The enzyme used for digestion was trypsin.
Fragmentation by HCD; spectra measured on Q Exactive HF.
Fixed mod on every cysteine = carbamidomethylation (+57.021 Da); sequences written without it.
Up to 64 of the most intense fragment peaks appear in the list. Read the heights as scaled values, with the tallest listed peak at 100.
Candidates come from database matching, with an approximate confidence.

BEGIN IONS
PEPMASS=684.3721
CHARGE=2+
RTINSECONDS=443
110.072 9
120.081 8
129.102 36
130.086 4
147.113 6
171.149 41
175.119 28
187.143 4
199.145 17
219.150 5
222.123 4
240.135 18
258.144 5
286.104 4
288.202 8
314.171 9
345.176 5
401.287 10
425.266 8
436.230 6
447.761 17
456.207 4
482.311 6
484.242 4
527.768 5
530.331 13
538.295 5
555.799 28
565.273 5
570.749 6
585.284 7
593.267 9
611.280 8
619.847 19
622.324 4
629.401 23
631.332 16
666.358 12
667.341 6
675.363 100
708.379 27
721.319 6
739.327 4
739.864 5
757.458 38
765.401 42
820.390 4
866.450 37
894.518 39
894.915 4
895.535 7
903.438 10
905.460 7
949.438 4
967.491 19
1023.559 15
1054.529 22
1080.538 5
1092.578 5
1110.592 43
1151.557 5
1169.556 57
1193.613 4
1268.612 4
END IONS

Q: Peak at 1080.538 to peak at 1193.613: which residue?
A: Here the gap is 113.075, a match for leucine or isoleucine (L/I) with its residue mass of 113.084.

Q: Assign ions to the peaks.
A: 110.07 = imm(H); 175.12 = y1; 240.14 = b2-18; 258.14 = b2; 288.20 = y2; 345.18 = b3; 401.29 = y3; 447.76 = y7(2+); 456.21 = b4-18; 530.33 = y4; 555.80 = y9(2+); 593.27 = b5-18; 611.28 = b5; 619.85 = y10(2+); 629.40 = y5; 675.36 = prec-18(2+); 721.32 = b6-18; 757.46 = y6; 820.39 = b7-18; 894.52 = y7; 949.44 = b8-18; 1023.56 = y8; 1080.54 = b9; 1092.58 = y9-18; 1110.59 = y9; 1193.61 = b10

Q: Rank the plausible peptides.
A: EKSEHQVELIR
ID confidence: probable